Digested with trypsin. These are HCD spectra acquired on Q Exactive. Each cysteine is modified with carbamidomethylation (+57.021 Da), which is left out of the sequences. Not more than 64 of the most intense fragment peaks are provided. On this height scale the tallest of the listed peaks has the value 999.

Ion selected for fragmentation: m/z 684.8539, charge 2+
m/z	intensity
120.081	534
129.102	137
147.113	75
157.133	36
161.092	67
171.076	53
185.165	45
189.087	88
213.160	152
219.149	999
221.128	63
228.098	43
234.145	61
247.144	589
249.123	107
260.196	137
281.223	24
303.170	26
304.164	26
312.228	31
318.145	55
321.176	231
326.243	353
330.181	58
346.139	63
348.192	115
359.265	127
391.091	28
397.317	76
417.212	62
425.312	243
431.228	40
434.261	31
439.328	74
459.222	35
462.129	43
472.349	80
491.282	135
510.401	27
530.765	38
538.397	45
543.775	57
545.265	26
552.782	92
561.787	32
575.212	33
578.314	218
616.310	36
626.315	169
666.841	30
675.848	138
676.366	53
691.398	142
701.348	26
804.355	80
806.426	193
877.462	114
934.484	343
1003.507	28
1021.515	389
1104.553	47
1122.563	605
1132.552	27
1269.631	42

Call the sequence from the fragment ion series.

Neutral mass 1367.693 Da (precursor m/z 684.8539, 2+).

y-ion ladder, read starting at the C-terminus, from H2O plus a proton (19.018):
y1 147.113: +128.095 = K
y2 234.145: +87.032 = S
y3 321.176: +87.031 = S
y4 434.261: +113.085 = L/I
y5 491.282: +57.021 = G
y6 578.314: +87.032 = S
y7 691.398: +113.084 = L/I
y8 806.426: +115.028 = D
y9 877.462: +71.036 = A
y10 934.484: +57.022 = G
y11 1021.515: +87.031 = S
y12 1122.563: +101.048 = T
y13 1269.631: +147.068 = F
MH+ - last y ion: 99.07 = V

b ions: N-terminus first, starting mass one proton (1.007):
b2 247.144: +246.137 = a gap that fits F + V (order open)
b3 348.192: +101.048 = T

The spectrum matches VFTSGADLSGISSK, whose calculated mass is 1367.693 Da. The steps do not tell L from I, so the letters chosen there are not shown by the ladders.

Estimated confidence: 99%
Matched peaks:
m/z 147.113: y1
m/z 234.145: y2
m/z 321.176: y3
m/z 434.261: y4
m/z 491.282: y5
m/z 578.314: y6
m/z 691.398: y7
m/z 806.426: y8
m/z 877.462: y9
m/z 934.484: y10
m/z 1021.515: y11
m/z 1122.563: y12
m/z 561.787: y12^2
m/z 1269.631: y13
m/z 247.144: b2
m/z 348.192: b3
m/z 129.102: y1-H2O
m/z 303.170: y3-H2O
m/z 1003.507: y11-H2O
m/z 1104.553: y12-H2O
m/z 552.782: y12-H2O^2
m/z 626.315: y13-H2O^2
m/z 330.181: b3-H2O
m/z 417.212: b4-H2O
m/z 219.149: a2
m/z 675.848: parent-H2O^2
m/z 161.092: internal TS-CO
m/z 171.076: internal TS-H2O
m/z 189.087: internal TS
m/z 221.128: internal FT-CO
m/z 249.123: internal FT
m/z 120.081: F immonium